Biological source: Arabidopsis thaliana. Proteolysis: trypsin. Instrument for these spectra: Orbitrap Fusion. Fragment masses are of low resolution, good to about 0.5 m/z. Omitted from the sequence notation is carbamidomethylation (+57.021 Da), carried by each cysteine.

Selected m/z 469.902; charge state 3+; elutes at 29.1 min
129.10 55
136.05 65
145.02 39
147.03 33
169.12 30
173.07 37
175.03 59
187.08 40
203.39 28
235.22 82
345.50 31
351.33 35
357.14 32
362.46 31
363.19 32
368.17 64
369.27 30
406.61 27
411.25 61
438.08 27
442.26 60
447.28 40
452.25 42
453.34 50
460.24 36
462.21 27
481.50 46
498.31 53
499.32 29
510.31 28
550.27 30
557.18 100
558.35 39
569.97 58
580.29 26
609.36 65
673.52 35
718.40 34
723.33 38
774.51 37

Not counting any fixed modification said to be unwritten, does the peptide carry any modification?
No modification to report.

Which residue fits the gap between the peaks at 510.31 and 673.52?
For a gap of 163.21, the match is tyrosine (Y), with residue mass 163.06.

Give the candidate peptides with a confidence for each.
1. ATPHQVTYYAEK (confidence 99%)

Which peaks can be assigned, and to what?
m/z 136.05: Y immonium
m/z 147.03: y1
m/z 173.07: b2
m/z 368.17: b7²⁺
m/z 510.31: y4
m/z 569.97: y9²⁺
m/z 673.52: y5
m/z 774.51: y6

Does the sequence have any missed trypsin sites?
Missed sites: 0.

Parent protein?
Cleavage and polyadenylation specificity factor subunit 1 (CPSF160, Q9FGR0), residues 1022 to 1033 (shared; other genes: 3).